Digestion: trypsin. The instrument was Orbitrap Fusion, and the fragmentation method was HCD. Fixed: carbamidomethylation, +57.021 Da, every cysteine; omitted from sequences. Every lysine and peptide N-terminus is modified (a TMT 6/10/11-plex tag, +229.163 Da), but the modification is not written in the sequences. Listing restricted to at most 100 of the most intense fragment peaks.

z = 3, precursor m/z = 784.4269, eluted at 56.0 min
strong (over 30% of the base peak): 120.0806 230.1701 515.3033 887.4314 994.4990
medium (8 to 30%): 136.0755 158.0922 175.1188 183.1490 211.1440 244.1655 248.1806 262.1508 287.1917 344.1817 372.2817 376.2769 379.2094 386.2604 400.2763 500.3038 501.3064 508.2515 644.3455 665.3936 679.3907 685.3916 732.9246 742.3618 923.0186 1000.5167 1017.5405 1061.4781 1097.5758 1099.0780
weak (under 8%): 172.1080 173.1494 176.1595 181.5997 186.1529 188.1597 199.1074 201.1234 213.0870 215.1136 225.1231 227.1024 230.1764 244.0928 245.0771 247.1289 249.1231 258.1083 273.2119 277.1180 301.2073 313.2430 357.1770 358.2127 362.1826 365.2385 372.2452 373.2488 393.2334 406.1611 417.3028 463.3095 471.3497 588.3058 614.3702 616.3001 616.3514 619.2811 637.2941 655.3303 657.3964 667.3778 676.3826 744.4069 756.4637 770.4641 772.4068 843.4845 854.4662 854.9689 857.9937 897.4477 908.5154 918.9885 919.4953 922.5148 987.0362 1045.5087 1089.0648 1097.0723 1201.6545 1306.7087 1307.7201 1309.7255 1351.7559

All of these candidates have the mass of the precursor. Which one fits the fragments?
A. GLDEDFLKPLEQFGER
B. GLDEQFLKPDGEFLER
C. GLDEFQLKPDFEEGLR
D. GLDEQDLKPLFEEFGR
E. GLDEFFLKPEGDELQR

Choice D, GLDEQDLKPLFEEFGR. b and y ions with a match: 10 for A, 9 for B, 8 for C, 22 for D and 8 for E.

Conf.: firm
Peak assignments: immonium F 120.0806 | y(1)-NH3+ 158.0922 | y(1)+ 175.1188 | PL-CO internal 183.1490 | PL internal 211.1440 | y(2)-NH3+ 215.1136 | tag ion 230.1701 | QD internal 244.0928 | DE internal 245.0771 | FE-CO internal 249.1231 | EQ internal 258.1083 | FE internal 277.1180 | b(1)+ 287.1917 | QDL internal 357.1770 | PLF internal 358.2127 | y(3)-NH3+ 362.1826 | a(2)+ 372.2817 | y(3)+ 379.2094 | b(2)+ 400.2763 | FEE internal 406.1611 | LK internal 471.3497 | y(4)+ 508.2515 | b(3)+ 515.3033 | PLFEE internal 616.3001 | a(4)+ 616.3514 | y(5)-H2O+ 619.2811 | y(5)+ 637.2941 | b(4)+ 644.3455 | y(9)-H2O++ 667.3778 | y(9)++ 676.3826 | b(8)++ 679.3907 | y(10)++ 732.9246 | a(5)+ 744.4069 | b(5)+ 772.4068 | y(12)++ 854.4662 | y(12)++ isotope 854.9689 | b(11)++ 857.9937 | b(6)+ 887.4314 | y(7)+ 897.4477 | y(13)++ 918.9885 | y(13)++ isotope 919.4953 | b(12)++ 922.5148 | b(12)++ isotope 923.0186 | b(13)++ 987.0362 | y(8)+ 994.4990 | b(7)+ 1000.5167 | y(9)+ 1351.7559